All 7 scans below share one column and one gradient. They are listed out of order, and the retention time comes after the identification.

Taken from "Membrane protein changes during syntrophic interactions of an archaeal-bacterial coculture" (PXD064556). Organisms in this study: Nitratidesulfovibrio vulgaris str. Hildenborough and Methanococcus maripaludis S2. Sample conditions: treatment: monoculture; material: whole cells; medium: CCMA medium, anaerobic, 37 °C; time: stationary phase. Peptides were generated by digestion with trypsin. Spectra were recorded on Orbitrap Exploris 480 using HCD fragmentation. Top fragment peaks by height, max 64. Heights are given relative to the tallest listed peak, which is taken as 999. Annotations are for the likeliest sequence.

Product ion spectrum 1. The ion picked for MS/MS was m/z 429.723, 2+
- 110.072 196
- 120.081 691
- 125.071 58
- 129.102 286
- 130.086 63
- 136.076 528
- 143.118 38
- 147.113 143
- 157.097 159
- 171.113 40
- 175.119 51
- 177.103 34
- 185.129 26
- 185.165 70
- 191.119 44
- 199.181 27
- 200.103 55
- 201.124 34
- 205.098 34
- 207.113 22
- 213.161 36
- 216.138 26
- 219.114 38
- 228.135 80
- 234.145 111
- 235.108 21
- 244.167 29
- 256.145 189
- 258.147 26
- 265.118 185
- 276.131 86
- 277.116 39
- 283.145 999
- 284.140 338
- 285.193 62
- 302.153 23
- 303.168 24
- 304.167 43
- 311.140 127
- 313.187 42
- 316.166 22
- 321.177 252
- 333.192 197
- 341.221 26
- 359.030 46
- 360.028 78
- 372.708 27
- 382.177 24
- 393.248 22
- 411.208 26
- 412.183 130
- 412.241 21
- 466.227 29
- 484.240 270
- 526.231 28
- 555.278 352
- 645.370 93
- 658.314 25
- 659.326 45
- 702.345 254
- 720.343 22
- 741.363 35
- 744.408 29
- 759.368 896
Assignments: y1 +K (147.11); y2 +S (234.15); y3 +S (321.18); y4 +Y (484.24); y5 +A (555.28); y6 +F (702.35); y7 +G (759.37); b2 +VG (157.10); b3 +F (304.17); y1-NH3 (130.09); y2-H2O (216.14); y3-H2O (303.17); y4-H2O (466.23); y7-H2O (741.36); a2 (129.10); int. GF-CO (177.10); int. FA-CO (191.12); int. GF (205.10); int. AY-CO (207.11); int. FA (219.11); int. AY (235.11); int. FAY (382.18); Imm-F (120.08); Imm-Y (136.08)
Matches: {"VGFAYSSK": "99%"}
Recorded at 16.6 min

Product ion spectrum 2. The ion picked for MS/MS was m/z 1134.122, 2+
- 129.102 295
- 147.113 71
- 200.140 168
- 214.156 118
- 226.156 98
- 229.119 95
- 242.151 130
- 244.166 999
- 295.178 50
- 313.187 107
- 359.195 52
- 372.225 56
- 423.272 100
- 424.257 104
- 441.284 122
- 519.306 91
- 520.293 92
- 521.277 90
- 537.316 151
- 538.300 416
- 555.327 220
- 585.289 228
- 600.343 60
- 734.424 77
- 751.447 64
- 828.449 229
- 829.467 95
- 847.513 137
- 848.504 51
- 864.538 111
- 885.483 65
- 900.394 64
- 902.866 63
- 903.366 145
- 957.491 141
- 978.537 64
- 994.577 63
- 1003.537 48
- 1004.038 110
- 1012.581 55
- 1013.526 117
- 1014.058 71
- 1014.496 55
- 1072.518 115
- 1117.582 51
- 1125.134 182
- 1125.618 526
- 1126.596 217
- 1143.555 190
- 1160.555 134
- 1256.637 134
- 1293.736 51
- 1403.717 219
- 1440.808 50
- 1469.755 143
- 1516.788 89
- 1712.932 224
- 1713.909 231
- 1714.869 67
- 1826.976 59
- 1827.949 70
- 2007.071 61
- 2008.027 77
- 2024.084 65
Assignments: y1 +K (147.11); y2 +P (244.17); y3 +D (359.20); y8 (828.45); y9 +E (957.49); y10 +D (1072.52); y11 +A (1143.56); y12 +L (1256.64); y13 +F (1403.72); y14 +I (1516.79); y16 +PV (1712.93); y17 +N (1826.98); b2 +QI (242.15); b3 +A (313.19); b4 +K (441.28); b5 +N (555.33); b7 +PV (751.45); b8 +I (864.54); b19 (2024.08); y1-H2O (129.10); y2-H2O (226.16); b3-H2O (295.18); b4-H2O (423.27); b4-NH3 (424.26); b5-H2O (537.32); b5-NH3 (538.30); b7-NH3 (734.42); b8-NH3 (847.51); b9-NH3 (994.58); b12-NH3 (1293.74); b19-NH3 (2007.07); b19-H2O^2 (1003.54); b19-NH3^2 (1004.04); a2 (214.16); prec-NH3^2 (1125.62); int. AK (200.14); int. LD (229.12); int. PTGTLD (585.29)
Matches: {"QIAKNPVIFLADEPTGTLDPK": "99%"}
Recorded at 32.0 min

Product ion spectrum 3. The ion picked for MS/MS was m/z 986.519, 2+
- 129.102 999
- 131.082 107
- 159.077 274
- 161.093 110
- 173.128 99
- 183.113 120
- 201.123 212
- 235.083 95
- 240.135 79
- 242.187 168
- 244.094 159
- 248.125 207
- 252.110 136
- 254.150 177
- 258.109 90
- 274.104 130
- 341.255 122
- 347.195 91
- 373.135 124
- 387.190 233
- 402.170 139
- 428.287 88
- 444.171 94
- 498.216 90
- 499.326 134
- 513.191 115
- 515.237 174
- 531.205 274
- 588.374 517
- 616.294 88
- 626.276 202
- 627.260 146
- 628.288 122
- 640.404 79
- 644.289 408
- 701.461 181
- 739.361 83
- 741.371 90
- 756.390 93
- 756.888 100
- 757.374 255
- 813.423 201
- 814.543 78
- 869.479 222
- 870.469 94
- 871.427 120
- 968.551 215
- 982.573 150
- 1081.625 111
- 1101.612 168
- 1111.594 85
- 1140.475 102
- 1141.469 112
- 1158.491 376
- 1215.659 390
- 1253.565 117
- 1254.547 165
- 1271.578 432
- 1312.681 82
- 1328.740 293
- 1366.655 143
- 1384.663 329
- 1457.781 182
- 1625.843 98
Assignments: y2 +AA (161.09); y3 +S (248.13); y4 +V (347.20); y6 +KI (588.37); y7 +I (701.46); y8 +I (814.54); y11 +DGD (1101.61); y12 +N (1215.66); y13 +L (1328.74); y14 +E (1457.78); b2 +IS (201.12); b4 +AD (387.19); b6 +QE (644.29); b7 +L (757.37); b8 +N (871.43); b11 +DGD (1158.49); b12 +I (1271.58); b13 +I (1384.66); b14^2 +K (756.89); b15 +I (1625.84); b15^2 (813.42); b2-H2O (183.11); b3-H2O (254.15); b5-NH3 (498.22); b6-H2O (626.28); b6-NH3 (627.26); b7-H2O (739.36); b11-H2O (1140.48); b11-NH3 (1141.47); b12-H2O (1253.57); b12-NH3 (1254.55); b13-H2O (1366.66); a2 (173.13); a6 (616.29); int. SA-CO (131.08); int. SA (159.08); int. IK (242.19); int. DQ (244.09); int. QE (258.11); int. SAD (274.10); int. KIV (341.26); int. DQE (373.14); int. KIVS (428.29); int. ADQE (444.17)
Matches: {"ISADQELNDGDIIKIVSAA": "99%"}
Recorded at 40.9 min

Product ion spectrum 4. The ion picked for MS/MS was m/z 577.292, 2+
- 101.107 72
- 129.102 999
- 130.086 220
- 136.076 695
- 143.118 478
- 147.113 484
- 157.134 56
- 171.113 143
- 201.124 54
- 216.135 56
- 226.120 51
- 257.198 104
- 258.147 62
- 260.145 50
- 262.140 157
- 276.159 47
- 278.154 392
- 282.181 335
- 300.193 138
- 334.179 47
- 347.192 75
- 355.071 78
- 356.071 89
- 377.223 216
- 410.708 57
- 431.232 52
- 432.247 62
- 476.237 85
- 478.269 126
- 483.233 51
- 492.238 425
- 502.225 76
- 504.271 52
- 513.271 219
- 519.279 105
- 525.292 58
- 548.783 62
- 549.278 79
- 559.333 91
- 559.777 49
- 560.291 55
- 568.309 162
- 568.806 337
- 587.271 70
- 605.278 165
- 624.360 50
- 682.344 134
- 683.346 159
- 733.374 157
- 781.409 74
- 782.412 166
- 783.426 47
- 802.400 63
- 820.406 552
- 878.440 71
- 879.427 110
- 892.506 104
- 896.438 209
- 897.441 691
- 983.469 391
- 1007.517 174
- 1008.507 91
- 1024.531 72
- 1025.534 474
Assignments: y1 +K (147.11); y2 +E (276.16); y3 +A (347.19); y4 +E (476.24); y5 +E (605.28); y6 +K (733.37); y7 +S (820.41); y7^2 (410.71); y8 +Y (983.47); y8^2 (492.24); y9^2 +L (548.78); b2 +GL (171.11); b3 +Y (334.18); b8 (878.44); y1-H2O (129.10); y1-NH3 (130.09); y2-H2O (258.15); y5-H2O (587.27); y7-H2O (802.40); y8-H2O^2 (483.23); a2 (143.12); Imm-K (101.11); Imm-Y (136.08)
Matches: {"GLYSKEEAEK": "99%"}
Likely also present: KKDVYSGLDK (2+), giving b2 (257.20); y2 (262.14); y4 (432.25); y5 (519.28); y6 (682.34); y7 (781.41); y8 (896.44); y9 (1024.53)
Recorded at 8.9 min

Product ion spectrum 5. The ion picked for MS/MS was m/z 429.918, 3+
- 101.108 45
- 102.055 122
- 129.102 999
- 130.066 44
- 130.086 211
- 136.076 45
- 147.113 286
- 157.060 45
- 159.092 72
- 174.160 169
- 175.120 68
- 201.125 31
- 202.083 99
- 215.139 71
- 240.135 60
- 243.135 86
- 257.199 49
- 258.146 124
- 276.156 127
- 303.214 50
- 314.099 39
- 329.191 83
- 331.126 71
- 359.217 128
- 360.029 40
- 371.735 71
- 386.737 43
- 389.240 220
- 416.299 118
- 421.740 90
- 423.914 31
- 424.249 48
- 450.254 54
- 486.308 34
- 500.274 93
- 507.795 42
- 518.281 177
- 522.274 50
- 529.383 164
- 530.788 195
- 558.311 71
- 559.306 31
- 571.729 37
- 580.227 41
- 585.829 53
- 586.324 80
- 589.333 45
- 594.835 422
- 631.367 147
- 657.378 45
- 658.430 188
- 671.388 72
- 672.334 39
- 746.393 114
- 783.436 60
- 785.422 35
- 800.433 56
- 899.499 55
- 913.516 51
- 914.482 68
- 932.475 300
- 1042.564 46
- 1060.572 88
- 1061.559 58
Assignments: y1 +K (147.11); y2 +E (276.16); y3 +L (389.24); y4 +E (518.28); y5 +L (631.37); y6 +D (746.39); y7 +W (932.48); y8 +K (1060.57); y8^2 (530.79); y9^2 +K (594.84); b5 (657.38); b5^2 (329.19); b7 +LE (899.50); b7^2 (450.25); y1-H2O (129.10); y1-NH3 (130.09); y2-H2O (258.15); y2-NH3^2 (130.07); y4-H2O (500.27); y8-H2O (1042.56); y8-NH3^2 (522.27); y9-H2O^2 (585.83); y9-NH3^2 (586.32); prec-H2O^3 (423.91); int. LE-CO (215.14); int. LE (243.14); int. KK (257.20); Imm-K (101.11); Imm-E (102.06); Imm-W (159.09); prec-H2O^3 iso1 (424.25)
Matches: {"VKKWDLELEK": "99%"}
Recorded at 19.7 min

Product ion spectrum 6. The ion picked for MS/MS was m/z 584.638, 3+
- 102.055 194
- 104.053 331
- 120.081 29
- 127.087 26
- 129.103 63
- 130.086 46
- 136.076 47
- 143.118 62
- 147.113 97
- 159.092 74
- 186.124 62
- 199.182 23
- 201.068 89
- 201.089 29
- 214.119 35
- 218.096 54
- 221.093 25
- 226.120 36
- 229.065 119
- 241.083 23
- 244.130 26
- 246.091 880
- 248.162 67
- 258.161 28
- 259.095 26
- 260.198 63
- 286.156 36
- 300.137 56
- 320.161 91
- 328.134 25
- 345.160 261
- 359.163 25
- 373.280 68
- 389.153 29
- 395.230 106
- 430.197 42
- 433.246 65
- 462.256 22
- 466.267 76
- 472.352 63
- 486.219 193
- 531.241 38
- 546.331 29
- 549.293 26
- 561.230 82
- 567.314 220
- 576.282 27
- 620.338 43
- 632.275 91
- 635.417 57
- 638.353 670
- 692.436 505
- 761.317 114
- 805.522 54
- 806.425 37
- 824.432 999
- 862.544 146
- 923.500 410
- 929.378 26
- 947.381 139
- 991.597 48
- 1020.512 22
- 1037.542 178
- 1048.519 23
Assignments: y1 +K (147.11); y2 +I (260.20); y3 +L (373.28); y4 +V (472.35); y5 +Y (635.42); y6 +G (692.44); y7 +L (805.52); y8 +G (862.54); b2 +DK (244.13); b4 +DA (430.20); b5 +M (561.23); b6 +A (632.28); b7 +E (761.32); b9 +EG (947.38); y1-H2O (129.10); y1-NH3 (130.09); b2-H2O (226.12); b9-H2O (929.38); int. GYV (320.16); int. DAMA (389.15); int. LGYV (433.25); Imm-E (102.06); Imm-M (104.05); Imm-Y (136.08)
Matches: {"DKDAMAEEGLGYVLIK": "99%"}
Likely also present: MNVWATAFTK (2+), giving b2 (246.09); y2 (248.16); b3 (345.16); y3 (395.23); y4 (466.27); b4 (531.24); y5 (567.31); y6 (638.35); y7 (824.43); y8 (923.50); y9 (1037.54)
Recorded at 32.9 min

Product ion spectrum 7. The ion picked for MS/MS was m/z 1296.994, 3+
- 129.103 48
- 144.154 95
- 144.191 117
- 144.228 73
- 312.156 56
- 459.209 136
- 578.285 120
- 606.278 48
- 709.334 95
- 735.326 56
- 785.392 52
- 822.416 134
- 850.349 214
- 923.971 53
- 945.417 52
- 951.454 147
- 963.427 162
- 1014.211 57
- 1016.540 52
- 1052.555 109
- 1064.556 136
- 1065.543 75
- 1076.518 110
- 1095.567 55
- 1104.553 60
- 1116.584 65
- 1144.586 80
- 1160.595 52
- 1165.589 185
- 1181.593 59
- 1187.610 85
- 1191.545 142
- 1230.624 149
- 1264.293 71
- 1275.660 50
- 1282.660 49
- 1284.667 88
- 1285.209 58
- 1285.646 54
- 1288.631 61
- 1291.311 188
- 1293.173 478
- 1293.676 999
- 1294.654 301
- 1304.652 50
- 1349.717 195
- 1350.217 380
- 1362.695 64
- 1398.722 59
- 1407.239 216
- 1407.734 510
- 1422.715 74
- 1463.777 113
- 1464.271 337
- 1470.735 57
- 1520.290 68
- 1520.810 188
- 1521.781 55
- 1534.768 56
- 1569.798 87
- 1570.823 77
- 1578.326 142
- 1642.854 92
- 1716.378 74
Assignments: y5 (578.29); y6 +M (709.33); y7 +L (822.42); y8 +E (951.45); y9 +I (1064.56); y10 +T (1165.59); y11 +K (1293.68); y12 +E (1422.72); y13 +F (1569.80); y13^2 (785.39); y21^2 (1293.17); y22^2 +I (1349.72); y23^2 +D (1407.24); y24^2 +I (1463.78); y25^2 +L (1520.29); b4 (459.21); b5 +F (606.28); b6 +E (735.33); b7 +D (850.35); b8 +L (963.43); b9 +I (1076.52); b10 +D (1191.55); b19^2 (1160.60); b22^2 +FEK (1362.70); y11-H2O (1275.66); y21-NH3^2 (1284.67); y23-NH3^2 (1398.72); b3-H2O (312.16); b8-H2O (945.42); prec-NH3^3 (1291.31); y22^2 iso1 (1350.22); y23^2 iso1 (1407.73); y24^2 iso1 (1464.27)
Matches: {"VTEEFEDLIDIPKEEQKYIFEKTIELMTTSNR": "99%"}
Recorded at 50.0 min